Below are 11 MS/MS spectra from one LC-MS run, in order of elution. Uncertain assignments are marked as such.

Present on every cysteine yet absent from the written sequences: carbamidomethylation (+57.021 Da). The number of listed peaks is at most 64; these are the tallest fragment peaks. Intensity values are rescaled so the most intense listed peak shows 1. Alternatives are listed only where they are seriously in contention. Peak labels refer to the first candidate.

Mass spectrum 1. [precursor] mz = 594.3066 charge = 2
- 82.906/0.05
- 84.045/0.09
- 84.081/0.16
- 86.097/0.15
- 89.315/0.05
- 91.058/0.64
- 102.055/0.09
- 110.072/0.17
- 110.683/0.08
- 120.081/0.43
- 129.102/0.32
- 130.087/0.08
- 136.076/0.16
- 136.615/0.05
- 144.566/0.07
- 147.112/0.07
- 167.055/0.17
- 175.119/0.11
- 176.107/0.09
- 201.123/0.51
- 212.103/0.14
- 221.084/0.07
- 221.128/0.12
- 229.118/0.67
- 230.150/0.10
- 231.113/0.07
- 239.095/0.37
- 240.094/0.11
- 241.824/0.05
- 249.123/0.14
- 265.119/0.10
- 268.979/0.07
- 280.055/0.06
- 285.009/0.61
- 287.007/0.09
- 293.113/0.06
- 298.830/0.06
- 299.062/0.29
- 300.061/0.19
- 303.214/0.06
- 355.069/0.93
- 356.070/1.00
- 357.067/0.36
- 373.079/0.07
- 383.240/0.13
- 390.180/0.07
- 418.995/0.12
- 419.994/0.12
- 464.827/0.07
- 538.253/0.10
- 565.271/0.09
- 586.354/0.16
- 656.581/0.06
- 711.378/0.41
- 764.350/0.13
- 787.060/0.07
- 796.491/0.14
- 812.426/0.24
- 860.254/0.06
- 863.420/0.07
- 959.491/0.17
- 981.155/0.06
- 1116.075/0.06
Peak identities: 84.045 E-H2O immonium | 84.081 K-NH3 immonium | 102.055 E immonium | 110.072 H immonium | 120.081 F immonium | 129.102 y1-H2O | 130.087 y1-NH3 | 147.112 y1 | 201.123 a2 | 229.118 b2 | 383.240 y3 | 711.378 y7 | 812.426 y8 | 959.491 y9
Leading candidate: VEFTGAAEHVK [confident]
Error: +0.3 ppm | Order not shown by the fragments: V1-E2, G5-E8, H9-V10

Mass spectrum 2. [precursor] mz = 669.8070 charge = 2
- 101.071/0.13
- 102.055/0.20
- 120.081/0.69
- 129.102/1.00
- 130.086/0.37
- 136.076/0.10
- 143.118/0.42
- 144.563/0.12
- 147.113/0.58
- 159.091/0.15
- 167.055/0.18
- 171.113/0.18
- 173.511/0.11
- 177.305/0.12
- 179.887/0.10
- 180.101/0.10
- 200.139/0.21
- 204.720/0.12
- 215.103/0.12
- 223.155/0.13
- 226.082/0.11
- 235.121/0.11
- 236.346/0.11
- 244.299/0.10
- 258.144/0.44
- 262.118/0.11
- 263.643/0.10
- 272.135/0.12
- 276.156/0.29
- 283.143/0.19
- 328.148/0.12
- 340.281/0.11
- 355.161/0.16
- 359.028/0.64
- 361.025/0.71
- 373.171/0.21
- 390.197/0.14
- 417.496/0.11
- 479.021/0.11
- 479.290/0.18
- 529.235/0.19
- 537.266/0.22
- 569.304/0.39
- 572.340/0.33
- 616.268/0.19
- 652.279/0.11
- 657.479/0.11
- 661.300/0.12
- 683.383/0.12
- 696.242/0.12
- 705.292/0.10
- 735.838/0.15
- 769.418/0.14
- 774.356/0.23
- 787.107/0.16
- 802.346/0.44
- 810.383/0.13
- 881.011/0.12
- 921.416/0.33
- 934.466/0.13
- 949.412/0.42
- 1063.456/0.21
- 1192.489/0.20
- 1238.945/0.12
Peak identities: 101.071 Q immonium | 102.055 E immonium | 120.081 F immonium | 129.102 y1-H2O | 130.086 y1-NH3 | 147.113 y1 | 159.091 W immonium | 258.144 y2-H2O | 272.135 b2 | 276.156 y2 | 373.171 y3-NH3 | 390.197 y3 | 529.235 b4 | 537.266 y4 | 616.268 b5 | 661.300 precursor-NH3 2+ | 774.356 a6 | 802.346 b6 | 810.383 y6 | 921.416 y7-H2O | 949.412 b7 | 1063.456 b8 | 1192.489 b9
Leading candidate: RDQESWFNEK [confident]
Error: -0.4 ppm | Order not shown by the fragments: R1-D2, Q3-E4

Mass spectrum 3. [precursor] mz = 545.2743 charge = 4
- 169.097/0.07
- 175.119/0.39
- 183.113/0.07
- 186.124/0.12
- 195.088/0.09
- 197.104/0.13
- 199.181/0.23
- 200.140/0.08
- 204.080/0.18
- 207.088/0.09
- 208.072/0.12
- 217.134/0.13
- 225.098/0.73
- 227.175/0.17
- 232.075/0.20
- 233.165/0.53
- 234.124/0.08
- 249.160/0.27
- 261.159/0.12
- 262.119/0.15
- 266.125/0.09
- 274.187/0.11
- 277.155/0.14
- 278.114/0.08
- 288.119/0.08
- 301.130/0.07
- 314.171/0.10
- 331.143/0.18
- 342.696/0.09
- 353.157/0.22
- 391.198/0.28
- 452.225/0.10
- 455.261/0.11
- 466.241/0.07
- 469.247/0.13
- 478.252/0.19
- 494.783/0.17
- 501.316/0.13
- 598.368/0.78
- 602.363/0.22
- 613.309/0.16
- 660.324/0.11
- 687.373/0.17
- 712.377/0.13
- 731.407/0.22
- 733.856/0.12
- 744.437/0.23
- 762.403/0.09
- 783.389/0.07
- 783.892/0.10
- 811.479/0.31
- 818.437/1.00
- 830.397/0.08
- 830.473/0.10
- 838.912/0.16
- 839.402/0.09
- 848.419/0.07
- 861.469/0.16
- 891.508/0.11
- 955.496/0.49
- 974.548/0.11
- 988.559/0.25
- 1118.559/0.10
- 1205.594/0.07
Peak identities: 175.119 y1 | 233.165 a2 | 234.124 b4-H2O 2+ | 261.159 b2 | 274.187 y2 | 353.157 internal-SHQ | 452.225 internal-SHQV | 466.241 internal-LSHQ | 469.247 y8-H2O 2+ | 478.252 y8 2+ | 501.316 y4 | 602.363 y5 | 613.309 b5 | 660.324 y11 2+ | 712.377 b6 | 731.407 y6 | 733.856 y12 2+ | 783.389 y13 2+ | 783.892 y13 2+ M+1 | 818.437 y7 | 838.912 y14-NH3 2+ | 955.496 y8 | 1118.559 y9 | 1205.594 y10
Leading candidate: FLSHQVFNSYHSETNIVR [confident]
Error: +1.2 ppm | Order not shown by the fragments: F1-L2, S3-Q5, N15-I16

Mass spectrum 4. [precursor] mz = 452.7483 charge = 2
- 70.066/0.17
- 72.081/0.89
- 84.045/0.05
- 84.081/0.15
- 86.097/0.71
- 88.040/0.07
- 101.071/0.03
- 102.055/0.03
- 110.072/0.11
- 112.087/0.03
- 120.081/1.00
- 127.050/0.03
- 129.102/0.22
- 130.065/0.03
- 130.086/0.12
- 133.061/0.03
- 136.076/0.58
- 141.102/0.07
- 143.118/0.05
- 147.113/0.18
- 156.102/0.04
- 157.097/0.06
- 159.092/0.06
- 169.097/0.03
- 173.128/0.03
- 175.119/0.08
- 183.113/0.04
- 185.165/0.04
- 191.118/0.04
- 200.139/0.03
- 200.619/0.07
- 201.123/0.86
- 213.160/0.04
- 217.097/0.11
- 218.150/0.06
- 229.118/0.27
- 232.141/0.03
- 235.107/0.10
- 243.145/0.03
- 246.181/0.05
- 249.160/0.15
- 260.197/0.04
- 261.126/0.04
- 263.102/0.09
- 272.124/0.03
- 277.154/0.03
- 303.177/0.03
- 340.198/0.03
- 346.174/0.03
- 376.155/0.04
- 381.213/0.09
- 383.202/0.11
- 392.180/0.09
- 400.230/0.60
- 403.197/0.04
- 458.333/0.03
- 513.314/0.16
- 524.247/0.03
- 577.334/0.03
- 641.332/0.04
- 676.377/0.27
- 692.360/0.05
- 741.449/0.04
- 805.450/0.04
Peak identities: 70.066 P immonium | 86.097 L/I immonium | 88.040 a1 | 112.087 R-NH3 immonium | 136.076 Y immonium | 141.102 internal-PA-CO | 169.097 internal-PA | 175.119 y1 | 200.619 y4 2+ | 201.123 a2 | 229.118 b2 | 232.141 y2 | 249.160 internal-IY-CO | 277.154 internal-IY | 303.177 y3 | 383.202 y4-NH3 | 392.180 b3 | 400.230 y4 | 513.314 y5 | 676.377 y6
Leading candidate: DIYLPAGR [confident]
Error: +0.7 ppm | Order not shown by the fragments: D1-I2

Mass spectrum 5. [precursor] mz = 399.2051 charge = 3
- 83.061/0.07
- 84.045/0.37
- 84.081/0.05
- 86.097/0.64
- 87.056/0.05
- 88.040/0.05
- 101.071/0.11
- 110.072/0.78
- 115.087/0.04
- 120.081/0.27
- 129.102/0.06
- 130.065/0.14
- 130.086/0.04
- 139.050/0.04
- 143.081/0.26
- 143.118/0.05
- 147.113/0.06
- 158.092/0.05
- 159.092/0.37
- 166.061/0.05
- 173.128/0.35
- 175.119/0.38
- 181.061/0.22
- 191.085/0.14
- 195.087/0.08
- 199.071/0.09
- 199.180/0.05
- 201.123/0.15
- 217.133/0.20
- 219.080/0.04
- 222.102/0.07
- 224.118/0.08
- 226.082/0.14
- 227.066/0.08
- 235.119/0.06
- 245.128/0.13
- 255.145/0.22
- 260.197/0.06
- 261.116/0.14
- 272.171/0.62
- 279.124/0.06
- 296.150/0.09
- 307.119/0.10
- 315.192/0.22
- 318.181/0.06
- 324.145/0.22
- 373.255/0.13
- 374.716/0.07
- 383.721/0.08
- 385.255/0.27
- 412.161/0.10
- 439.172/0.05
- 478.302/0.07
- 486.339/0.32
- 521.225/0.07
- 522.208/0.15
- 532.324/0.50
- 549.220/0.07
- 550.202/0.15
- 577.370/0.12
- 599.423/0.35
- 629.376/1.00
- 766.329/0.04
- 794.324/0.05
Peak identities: 84.045 Q-NH3 immonium | 86.097 L/I immonium | 88.040 D immonium | 101.071 a1 | 110.072 H immonium | 120.081 F immonium | 158.092 y1-NH3 | 159.092 W immonium | 175.119 y1 | 217.133 internal-PF-CO | 226.082 b2-H2O | 227.066 b2-NH3 | 235.119 internal-HP | 245.128 internal-PF | 255.145 y2-NH3 | 272.171 y2 | 296.150 internal-WH-CO | 315.192 y5 2+ | 324.145 internal-WH | 383.721 y6 2+ | 385.255 y3 | 412.161 b3-H2O | 439.172 internal-DWH | 532.324 y4 | 549.220 b4-H2O | 550.202 b4-NH3 | 629.376 y5 | 794.324 b6-NH3
Leading candidate: QDWHPFLPR [confident]
Error: +0.0 ppm | Order not shown by the fragments: Q1-W3

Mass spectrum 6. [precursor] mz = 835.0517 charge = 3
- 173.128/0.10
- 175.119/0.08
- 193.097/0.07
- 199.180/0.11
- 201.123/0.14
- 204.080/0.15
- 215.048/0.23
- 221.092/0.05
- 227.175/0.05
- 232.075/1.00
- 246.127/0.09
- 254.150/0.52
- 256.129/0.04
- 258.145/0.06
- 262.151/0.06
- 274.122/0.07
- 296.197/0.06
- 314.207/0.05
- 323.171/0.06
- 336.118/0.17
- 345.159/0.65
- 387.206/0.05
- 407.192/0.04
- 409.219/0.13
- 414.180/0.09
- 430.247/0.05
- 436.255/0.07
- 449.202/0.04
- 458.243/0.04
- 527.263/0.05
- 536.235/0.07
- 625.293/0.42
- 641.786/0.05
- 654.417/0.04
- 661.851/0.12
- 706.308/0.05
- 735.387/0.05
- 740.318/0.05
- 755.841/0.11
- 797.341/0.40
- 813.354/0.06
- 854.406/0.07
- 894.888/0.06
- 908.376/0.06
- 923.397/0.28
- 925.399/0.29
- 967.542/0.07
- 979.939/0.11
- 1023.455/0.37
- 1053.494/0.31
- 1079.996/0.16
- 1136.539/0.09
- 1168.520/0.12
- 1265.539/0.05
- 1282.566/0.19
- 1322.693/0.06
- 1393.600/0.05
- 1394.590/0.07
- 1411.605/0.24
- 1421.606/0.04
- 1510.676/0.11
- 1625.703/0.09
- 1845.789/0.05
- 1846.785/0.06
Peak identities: 173.128 internal-IS-CO | 175.119 y1 | 193.097 internal-GY-CO | 199.180 internal-LI-CO | 201.123 internal-IS | 204.080 a2 | 221.092 internal-GY | 227.175 internal-LI | 232.075 b2 | 246.127 internal-CL-CO | 258.145 internal-SLG | 262.151 y2 | 274.122 internal-CL | 296.197 internal-LIS-H2O | 314.207 internal-LIS | 336.118 internal-GYD | 345.159 b3 | 387.206 internal-CLI | 409.219 y3 | 430.247 a4 | 449.202 internal-LGYD | 458.243 b4 | 527.263 b5-H2O | 625.293 y5 | 641.786 y11 2+ | 706.308 y12 2+ | 740.318 y6 | 755.841 y13 2+ | 797.341 y7 | 813.354 y14 2+ | 894.888 y15 2+ | 908.376 y8-NH3 | 923.397 y16 2+ | 925.399 y8 | 979.939 y17 2+ | 1023.455 y18 2+ | 1053.494 y9 | 1079.996 y19 2+ | 1136.539 y20 2+ | 1168.520 y10 | 1265.539 y11-NH3 | 1282.566 y11 | 1393.600 y12-H2O | 1394.590 y12-NH3 | 1411.605 y12 | 1510.676 y13 | 1625.703 y14 | 1845.789 y16 | 1846.785 y16 M+1
Leading candidate: ACLISLGYDVENDKQGDSEFSR [confident]
Error: -0.0 ppm | Order not shown by the fragments: A1-C2, S18-E19

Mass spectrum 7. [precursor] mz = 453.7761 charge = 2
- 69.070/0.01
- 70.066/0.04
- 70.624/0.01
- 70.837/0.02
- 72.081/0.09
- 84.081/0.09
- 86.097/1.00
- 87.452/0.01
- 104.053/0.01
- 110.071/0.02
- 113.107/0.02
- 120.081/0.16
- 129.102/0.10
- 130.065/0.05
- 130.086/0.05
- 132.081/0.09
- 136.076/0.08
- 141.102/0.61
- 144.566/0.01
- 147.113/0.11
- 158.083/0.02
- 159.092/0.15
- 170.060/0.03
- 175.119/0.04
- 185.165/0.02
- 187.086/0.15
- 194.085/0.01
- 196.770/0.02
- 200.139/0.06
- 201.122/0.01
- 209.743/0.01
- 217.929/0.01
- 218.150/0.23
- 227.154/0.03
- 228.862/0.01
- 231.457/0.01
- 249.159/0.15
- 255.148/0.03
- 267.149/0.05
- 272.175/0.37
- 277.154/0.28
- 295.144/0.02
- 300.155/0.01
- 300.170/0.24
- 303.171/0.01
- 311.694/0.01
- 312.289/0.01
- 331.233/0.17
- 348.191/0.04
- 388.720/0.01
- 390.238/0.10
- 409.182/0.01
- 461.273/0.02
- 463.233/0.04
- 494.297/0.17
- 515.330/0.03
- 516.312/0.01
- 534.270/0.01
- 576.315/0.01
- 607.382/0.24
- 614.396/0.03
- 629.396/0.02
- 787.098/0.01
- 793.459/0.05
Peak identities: 84.081 K-NH3 immonium | 86.097 L/I immonium | 129.102 y1-H2O | 130.086 y1-NH3 | 136.076 Y immonium | 147.113 y1 | 159.092 W immonium | 200.139 y2-H2O | 201.122 y2-NH3 | 218.150 y2 | 249.159 internal-IY-CO | 272.175 a2 | 277.154 internal-IY | 300.170 b2 | 331.233 y3 | 348.191 internal-YLA | 388.720 y6-NH3 2+ | 390.238 internal-IYL | 461.273 internal-IYLA | 463.233 internal-WIY | 494.297 y4 | 576.315 b4 | 607.382 y5 | 793.459 y6
Leading candidate: LWIYLAK [confident]
Error: +0.2 ppm | Order not shown by the fragments: none

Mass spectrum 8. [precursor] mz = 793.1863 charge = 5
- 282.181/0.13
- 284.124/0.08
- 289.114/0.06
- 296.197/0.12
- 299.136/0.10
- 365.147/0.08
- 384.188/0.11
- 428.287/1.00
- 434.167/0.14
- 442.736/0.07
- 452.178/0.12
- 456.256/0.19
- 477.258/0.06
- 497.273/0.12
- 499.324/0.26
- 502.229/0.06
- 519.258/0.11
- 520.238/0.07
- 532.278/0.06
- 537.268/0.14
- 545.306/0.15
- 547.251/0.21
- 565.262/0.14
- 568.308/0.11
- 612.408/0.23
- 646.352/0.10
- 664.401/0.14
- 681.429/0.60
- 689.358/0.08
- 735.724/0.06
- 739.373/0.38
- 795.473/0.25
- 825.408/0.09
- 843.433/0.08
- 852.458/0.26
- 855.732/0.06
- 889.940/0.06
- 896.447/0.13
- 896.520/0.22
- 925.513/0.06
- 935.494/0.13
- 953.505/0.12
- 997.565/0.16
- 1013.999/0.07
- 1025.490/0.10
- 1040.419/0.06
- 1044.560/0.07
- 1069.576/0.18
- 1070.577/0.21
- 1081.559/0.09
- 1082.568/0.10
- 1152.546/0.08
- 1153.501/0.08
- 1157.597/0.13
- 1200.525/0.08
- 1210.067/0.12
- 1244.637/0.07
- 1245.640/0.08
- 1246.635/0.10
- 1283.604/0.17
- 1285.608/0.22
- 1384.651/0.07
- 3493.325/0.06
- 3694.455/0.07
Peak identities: 284.124 internal-PGE | 456.256 b4 | 477.258 b9 2+ | 532.278 b10-H2O 2+ | 545.306 y5 | 646.352 y6 | 739.373 b7 | 852.458 b8 | 855.732 y21 3+ | 889.940 y15 2+ | 896.447 y8 | 925.513 a9 | 935.494 b9-H2O | 953.505 b9 | 1013.999 y17 2+ | 1025.490 y9 | 1081.559 b10 | 1082.568 b10 M+1 | 1285.608 y11
Leading candidate: DLARPGEITQSQTFDFEFTHVEKPYESYTGQNVK [possible] or DLARPGELTQSQTFDFEFTHVEKPYESYTGQNVK [unlikely]
Leucine and isoleucine cannot be told apart here.

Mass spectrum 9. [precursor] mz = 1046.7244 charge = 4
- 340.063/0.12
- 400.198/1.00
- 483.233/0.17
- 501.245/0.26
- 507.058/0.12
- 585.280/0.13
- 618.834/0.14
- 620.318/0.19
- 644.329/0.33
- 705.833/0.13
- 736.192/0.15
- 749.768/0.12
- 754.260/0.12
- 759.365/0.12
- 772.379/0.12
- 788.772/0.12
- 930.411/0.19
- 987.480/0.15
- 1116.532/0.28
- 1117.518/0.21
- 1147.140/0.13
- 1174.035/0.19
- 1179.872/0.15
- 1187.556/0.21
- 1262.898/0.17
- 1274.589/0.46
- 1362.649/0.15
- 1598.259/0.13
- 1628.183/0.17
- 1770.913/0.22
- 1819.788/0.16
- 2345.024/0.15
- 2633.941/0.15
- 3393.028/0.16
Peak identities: 400.198 b3 | 483.233 b4-H2O | 501.245 b4 | 585.280 y9-H2O 2+ | 644.329 y4 | 987.480 y7 | 1187.556 y9 | 1274.589 y10
Leading candidate: YVHTFGAAYSAIDGNRDPVFDAGSCTHSAEQTNPWWR [possible]

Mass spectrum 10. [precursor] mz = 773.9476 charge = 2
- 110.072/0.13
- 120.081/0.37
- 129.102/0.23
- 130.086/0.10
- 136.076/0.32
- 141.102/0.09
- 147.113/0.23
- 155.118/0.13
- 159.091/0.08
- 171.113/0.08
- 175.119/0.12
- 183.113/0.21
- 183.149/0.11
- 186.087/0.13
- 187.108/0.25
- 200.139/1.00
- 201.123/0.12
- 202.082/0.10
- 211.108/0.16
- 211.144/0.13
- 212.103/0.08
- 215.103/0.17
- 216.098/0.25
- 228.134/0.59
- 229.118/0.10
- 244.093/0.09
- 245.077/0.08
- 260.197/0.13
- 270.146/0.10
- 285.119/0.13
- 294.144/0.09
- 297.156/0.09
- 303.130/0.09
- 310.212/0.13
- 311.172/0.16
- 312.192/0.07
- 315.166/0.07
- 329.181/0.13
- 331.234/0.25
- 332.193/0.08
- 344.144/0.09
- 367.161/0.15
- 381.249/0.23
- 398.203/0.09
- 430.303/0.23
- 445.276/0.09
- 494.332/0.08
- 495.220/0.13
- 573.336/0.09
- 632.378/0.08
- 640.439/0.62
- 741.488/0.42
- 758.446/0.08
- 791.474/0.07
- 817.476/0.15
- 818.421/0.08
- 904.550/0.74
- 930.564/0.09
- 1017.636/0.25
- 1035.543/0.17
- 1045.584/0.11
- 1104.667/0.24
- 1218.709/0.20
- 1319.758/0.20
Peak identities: 129.102 y1-H2O | 130.086 y1-NH3 | 136.076 Y immonium | 147.113 y1 | 171.113 internal-VA | 183.113 internal-SL-H2O | 183.149 internal-PI-CO | 200.139 a2 | 201.123 internal-SL | 202.082 internal-NS | 211.108 b2-NH3 | 211.144 internal-PI | 216.098 internal-TN | 228.134 b2 | 260.197 y2 | 285.119 internal-TNS-H2O | 297.156 internal-NSL-H2O | 303.130 internal-TNS | 310.212 internal-PIV | 311.172 b3-H2O | 312.192 internal-TPI | 315.166 internal-NSL | 329.181 b3 | 331.234 y3 | 381.249 internal-PIVA | 430.303 y4 | 494.332 internal-PIVAL | 640.439 y6 | 741.488 y7 | 904.550 y8 | 1017.636 y9 | 1104.667 y10 | 1218.709 y11 | 1319.758 y12
Leading candidate: NLTNSLYTPIVALK [confident]
Error: +2.6 ppm | Order not shown by the fragments: N1-L2, P9-I10
Probable co-eluting peptide: DVSTVDLSVSVLGQK/2 at m/z 773.92, with 215.103 b2 | 332.193 y3 | 445.276 y4 | 817.476 y8 | 930.564 y9 | 1045.584 y10

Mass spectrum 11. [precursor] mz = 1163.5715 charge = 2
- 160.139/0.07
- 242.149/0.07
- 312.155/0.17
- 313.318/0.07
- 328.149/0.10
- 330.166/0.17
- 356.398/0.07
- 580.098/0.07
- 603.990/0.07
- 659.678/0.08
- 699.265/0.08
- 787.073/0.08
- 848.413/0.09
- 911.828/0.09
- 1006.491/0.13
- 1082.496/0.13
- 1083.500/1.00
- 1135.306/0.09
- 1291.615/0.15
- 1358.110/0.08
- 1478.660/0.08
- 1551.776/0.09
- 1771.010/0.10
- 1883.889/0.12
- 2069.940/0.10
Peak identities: 312.155 b3-H2O | 330.166 b3 | 848.413 y6 | 1006.491 y8 | 1291.615 y11 | 1551.776 y13 | 1883.889 y16
Leading candidate: DLTINSMFLGLDGTLYDYFK [probable]
Error: +2.0 ppm | Order not shown by the fragments: D1-T3, N5-M7, F8-L9, G10-D12, G13-T14, L15-K20

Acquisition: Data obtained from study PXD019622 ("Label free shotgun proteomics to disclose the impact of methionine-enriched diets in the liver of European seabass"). organism=Dicentrarchus labrax. The enzyme used for digestion was trypsin. MS/MS acquired on Q Exactive.